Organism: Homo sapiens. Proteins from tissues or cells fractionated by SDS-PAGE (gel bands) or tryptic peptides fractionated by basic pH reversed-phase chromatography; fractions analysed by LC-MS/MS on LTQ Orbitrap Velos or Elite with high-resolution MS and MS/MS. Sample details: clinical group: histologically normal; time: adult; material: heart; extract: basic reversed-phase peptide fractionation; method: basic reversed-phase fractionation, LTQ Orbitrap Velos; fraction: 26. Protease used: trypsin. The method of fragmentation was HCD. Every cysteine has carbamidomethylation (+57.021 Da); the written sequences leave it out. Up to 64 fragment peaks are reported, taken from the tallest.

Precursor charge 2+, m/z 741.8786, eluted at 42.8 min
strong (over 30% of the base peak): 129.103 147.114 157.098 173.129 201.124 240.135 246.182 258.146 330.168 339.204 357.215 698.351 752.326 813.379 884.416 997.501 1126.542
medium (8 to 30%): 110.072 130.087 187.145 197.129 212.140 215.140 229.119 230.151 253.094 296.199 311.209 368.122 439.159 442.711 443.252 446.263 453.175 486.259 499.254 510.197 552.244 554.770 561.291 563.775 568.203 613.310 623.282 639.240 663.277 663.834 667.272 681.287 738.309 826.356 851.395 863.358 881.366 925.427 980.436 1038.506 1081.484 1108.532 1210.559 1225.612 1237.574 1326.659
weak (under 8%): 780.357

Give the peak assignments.
147.114 = y1 +K, 246.182 = y2 +V, 446.263 = y4 +AE, 561.291 = y5 +D, 698.351 = y6 +H, 813.379 = y7 +D, 884.416 = y8 +A, 442.711 = y8 2+, 997.501 = y9 +L, 499.254 = y9 2+, 1126.542 = y10 +E, 563.775 = y10 2+, 1225.612 = y11 +V, 613.310 = y11 2+, 1326.659 = y12 +T, 663.834 = y12 2+, 157.098 = b1 +[Carbamyl]-L, 258.146 = b2 +T, 357.215 = b3 +V, 486.259 = b4 +E, 1108.532 = b10, 554.770 = b10 2+, 1237.574 = b11 +E, 130.087 = y1-NH3, 240.135 = b2-H2O, 339.204 = b3-H2O, 129.103 = a1, 230.151 = a2, 173.129 = internal TV-CO, 201.124 = internal TV, 229.119 = internal VE, 253.094 = internal DH, 330.168 = internal TVE, 368.122 = internal DHD, 439.159 = internal ADHD, 443.252 = internal TVEL, 453.175 = internal HDAE, 110.072 = Imm-H

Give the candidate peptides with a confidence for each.
[Carbamyl]-LTVELADHDAEVK
Match probability: 99%
Other contenders: none in contention